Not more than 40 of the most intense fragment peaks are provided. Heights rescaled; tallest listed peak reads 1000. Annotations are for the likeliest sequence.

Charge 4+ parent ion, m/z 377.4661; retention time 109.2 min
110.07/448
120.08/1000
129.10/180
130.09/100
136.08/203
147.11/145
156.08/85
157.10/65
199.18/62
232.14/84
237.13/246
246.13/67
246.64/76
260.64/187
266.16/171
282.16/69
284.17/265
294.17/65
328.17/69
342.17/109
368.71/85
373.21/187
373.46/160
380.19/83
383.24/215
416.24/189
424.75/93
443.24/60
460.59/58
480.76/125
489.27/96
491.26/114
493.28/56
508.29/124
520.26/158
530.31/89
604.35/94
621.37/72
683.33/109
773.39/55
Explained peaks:
120.08 → imm. F
110.07 → imm. H
284.17 → y2
237.13 → VH internal
383.24 → y3
416.24 → b7-NH3^2
373.21 → p-NH3^4
129.10 → y1-H2O
266.16 → y2-H2O
373.46 → p-NH3^4 M+1
147.11 → y1
480.76 → b8-NH3^2
508.29 → b4
491.26 → b4-NH3
130.09 → y1-NH3
489.27 → b8^2
604.35 → b5-NH3
424.75 → b7^2
530.31 → y4
380.19 → LEH internal
621.37 → b5
246.13 → b4-NH3^2
493.28 → LEHL internal
773.39 → y6
Best match: KLEHLINEFVHK, firm, 99%
Chemical formula: C70H111N19O18 | Bond coverage: 8 of 11 | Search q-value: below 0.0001 | Protein match: Dynein heavy chain, cytoplasmic (Dhc64C, P37276) | Location: 1796-1807 | Species: Drosophila melanogaster | Stretches of unproven order: K1-H4

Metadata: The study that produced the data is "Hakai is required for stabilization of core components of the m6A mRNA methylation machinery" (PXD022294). Sampled organism(s): Drosophila melanogaster. Proteins were digested with trypsin. The measurements used Q Exactive Plus as the mass spectrometer and HCD for fragmentation.